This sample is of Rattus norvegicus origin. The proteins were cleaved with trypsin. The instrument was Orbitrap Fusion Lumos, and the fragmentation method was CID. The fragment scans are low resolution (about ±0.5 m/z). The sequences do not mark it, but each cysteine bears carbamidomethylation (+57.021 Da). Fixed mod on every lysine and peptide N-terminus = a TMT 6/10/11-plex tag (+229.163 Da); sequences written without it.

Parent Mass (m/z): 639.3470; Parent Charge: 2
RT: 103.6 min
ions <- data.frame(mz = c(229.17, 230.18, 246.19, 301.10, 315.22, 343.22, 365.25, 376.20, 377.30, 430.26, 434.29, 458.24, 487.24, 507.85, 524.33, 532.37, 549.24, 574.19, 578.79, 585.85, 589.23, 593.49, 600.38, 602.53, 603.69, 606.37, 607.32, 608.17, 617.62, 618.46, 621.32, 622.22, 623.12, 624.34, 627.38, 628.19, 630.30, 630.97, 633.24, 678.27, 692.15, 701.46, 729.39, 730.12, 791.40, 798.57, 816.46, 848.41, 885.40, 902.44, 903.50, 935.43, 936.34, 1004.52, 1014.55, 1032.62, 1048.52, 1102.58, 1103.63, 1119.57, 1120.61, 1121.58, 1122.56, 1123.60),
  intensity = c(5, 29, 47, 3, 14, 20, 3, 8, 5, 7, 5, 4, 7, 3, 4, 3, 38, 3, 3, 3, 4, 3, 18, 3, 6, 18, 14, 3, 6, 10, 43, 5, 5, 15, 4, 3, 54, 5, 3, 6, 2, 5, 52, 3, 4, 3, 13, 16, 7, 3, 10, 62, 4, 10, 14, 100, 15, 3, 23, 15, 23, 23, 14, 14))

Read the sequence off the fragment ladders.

Precursor: m/z 639.3470; charge: 2+; neutral mass: 1276.679 Da.

Beginning at water plus a proton (19.018), read the y ions from the C-terminus:
y2 246.19: +227.17 = maybe A + R, or L/I + N, or Q + V; order not shown
y 549.24: +303.05 = maybe F + R, or M(+15.99) + R; order not shown
y 678.27: +129.03 = E
y 791.40: +113.13 = L/I
y 848.41: +57.01 = G
y 935.43: +87.02 = S
The gap from the last y ion to the whole peptide (MH+) is 342.26, which corresponds to L/I with the terminal +229.16

With a proton (1.007) as the starting point, the b ladder from the N-terminus reads:
b1 343.22: +342.21 = L/I with the terminal +229.16
b2 430.26: +87.04 = S
b3 487.24: +56.98 = G
b4 600.38: +113.14 = L/I
b5 729.39: +129.01 = E
b6 816.46: +87.07 = S
b7 903.50: +87.04 = S
b8 1032.62: +129.12 = E
b9 1103.63: +71.01 = A
From the last b ion up to MH+ less water: 156.05 = R

Peptide match ISGLESSEAR; calc. mass 1276.683 Da. Note that the steps do not separate L from I.

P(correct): 99%
Fragment assignments:
1032.62: b8
935.43: y9
630.30: parent-18(2+)
729.39: b5
246.19: y2
549.24: y5
1103.63: b9
343.22: b1
600.38: b4
848.41: y8
315.22: a1
1014.55: b8-18
816.46: b6
903.50: b7
1004.52: a8
430.26: b2
885.40: b7-18
487.24: b3
678.27: y6
229.17: y2-17
701.46: a5
791.40: y7
936.34: y9 iso1
798.57: b6-18